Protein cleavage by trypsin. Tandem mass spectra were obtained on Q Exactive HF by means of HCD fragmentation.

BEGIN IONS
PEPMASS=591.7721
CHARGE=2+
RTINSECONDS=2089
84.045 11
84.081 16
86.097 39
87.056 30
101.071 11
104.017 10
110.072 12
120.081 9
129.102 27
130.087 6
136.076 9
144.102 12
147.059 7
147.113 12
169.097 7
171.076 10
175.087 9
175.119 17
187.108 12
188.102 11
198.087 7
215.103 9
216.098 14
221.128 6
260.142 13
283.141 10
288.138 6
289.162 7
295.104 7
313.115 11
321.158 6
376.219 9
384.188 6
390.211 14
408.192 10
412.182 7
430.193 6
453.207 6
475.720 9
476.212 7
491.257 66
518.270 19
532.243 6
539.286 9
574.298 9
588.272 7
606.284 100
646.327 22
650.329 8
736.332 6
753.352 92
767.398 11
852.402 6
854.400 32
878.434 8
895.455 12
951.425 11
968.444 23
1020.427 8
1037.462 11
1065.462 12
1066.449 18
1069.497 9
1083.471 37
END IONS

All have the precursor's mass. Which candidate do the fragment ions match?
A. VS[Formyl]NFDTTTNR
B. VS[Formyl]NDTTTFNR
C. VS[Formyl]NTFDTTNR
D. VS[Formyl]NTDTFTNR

VS[Formyl]NTFDTTNR, listed as C. Matched b and y ions stand at 9 for A, 6 for B, 11 for C and 9 for D.

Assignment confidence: 85%
Interpreted peaks: 606.28 y(5); 753.35 y(6); 491.26 y(4); 1083.47 y(9); 854.40 y(7); 87.06 immonium N; 968.44 y(8); 1066.45 y(9)-NH3; 175.12 y(1); 216.10 internal-NT; 390.21 y(3); 1065.46 y(9)-H2O; 187.11 a(2); 188.10 internal-NT-CO; 951.43 y(8)-NH3; 215.10 b(2); 120.08 immonium F; 475.72 y(8)-H2O++; 412.18 b(4)-H2O; 588.27 y(5)-H2O; 198.09 internal-NT-H2O; 476.21 y(8)-NH3++; 289.16 y(2); 430.19 b(4); 736.33 y(6)-NH3